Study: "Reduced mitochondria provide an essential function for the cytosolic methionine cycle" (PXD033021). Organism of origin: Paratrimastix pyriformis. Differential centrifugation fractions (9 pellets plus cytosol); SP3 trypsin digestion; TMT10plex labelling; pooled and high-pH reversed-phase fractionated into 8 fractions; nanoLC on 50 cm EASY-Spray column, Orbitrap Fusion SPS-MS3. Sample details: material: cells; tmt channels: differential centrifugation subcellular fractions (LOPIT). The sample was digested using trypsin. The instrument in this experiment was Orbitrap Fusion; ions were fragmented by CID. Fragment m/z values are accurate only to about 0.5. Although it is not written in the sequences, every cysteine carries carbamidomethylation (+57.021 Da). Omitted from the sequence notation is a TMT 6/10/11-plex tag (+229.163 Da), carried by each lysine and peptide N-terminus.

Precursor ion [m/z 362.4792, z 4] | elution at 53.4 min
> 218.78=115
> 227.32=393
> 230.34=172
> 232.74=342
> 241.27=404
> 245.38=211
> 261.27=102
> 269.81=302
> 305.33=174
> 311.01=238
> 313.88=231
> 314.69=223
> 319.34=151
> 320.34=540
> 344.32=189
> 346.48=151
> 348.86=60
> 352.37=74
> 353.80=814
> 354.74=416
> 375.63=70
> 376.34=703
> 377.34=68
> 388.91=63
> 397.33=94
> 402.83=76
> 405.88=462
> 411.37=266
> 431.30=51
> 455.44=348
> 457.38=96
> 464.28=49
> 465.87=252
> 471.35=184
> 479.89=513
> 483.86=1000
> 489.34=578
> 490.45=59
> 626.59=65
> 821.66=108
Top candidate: NHGVALHLK
Est. probability: 0.99
Error: +0.3 ppm | Explained intensity: 60% | Backbone bonds with an ion: 7 of 8 | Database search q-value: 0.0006 | Protein match: Coenzyme A disulfide reductase (PAPYR_10563, A0ABQ8U5N0) | Position in protein: 265-273 | Taxon: Paratrimastix pyriformis | Neutral mass: 1445.888 Da | Order taken from the database: A5-L6
Annotation:
y1 376.34
y2 489.34
y2++ 245.38
y3 626.59
y3++ 313.88
y5++ 405.88
y6++ 455.44
y7++ 483.86
b1 344.32
b2++ 241.27
b3++ 269.81
b4++ 319.34
b6 821.66
b6++ 411.37
b7++ 479.89
b7+++ 320.34
b2-NH3 464.28
y1 13C 377.34
y2 13C 490.45